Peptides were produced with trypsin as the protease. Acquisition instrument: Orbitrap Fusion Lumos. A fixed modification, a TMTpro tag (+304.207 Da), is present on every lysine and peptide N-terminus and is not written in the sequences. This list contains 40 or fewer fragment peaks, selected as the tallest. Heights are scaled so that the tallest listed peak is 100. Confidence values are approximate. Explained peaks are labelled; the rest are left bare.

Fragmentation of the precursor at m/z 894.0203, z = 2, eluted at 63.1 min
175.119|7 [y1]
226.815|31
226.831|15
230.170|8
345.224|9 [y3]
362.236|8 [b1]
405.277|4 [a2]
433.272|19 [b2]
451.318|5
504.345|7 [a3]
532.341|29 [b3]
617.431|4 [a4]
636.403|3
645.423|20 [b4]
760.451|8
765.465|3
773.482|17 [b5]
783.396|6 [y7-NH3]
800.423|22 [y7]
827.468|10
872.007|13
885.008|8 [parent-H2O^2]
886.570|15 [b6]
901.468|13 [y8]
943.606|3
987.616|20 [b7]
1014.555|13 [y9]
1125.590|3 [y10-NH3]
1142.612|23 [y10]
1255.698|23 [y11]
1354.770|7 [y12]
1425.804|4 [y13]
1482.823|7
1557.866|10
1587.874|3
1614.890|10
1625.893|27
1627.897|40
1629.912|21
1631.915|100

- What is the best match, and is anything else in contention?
  GAVIQLTPQTEAVR (confidence 99%)